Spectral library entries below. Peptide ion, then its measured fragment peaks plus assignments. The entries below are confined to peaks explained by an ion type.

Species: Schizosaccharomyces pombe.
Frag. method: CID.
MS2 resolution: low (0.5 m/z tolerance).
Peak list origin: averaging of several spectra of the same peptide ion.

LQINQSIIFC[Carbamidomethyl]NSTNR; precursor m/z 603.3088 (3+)
376.20 12 y6++
390.40 22 y3 or b7-H2O++
449.90 35 y7++
455.90 26 b8++
477.40 20 y4
497.40 21 y8-H2O++
506.20 38 y8++
520.40 14 b9-H2O++
529.50 14 b9++
580.40 20 b5-NH3
591.50 100 y5
710.00 27 b12++
727.40 40 y12++
751.40 38 y6
775.10 27 y13-H2O++
780.40 13 b7-NH3
797.40 48 b7
798.60 13 b7 isotope
881.50 14 y7-NH3
893.50 14 b8-NH3
898.40 33 y7
910.60 43 b8
Match confidence: 0.99

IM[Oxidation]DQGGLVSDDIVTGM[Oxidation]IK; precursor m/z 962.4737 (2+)
464.40 6 y4
565.40 20 y5
600.30 7 b6-H2O
664.40 16 y6
713.40 6 b7-H2O
731.40 7 b7
777.50 9 y7
812.40 13 b8-H2O
830.50 16 b8
831.40 6 b8 isotope
892.60 12 y8
1007.50 15 y9
1094.50 100 y10
1095.50 30 y10 isotope
1129.60 7 b11-H2O
1147.60 6 b11
1193.50 44 y11
1194.50 15 y11 isotope
1242.60 5 b12-H2O
1260.50 6 b12
1306.70 7 y12
1341.60 6 b13-H2O
1359.60 9 b13
1363.70 9 y13
1420.70 16 y14
1421.70 7 y14 isotope
1663.80 12 y16
1664.70 7 b16
Match confidence: 0.99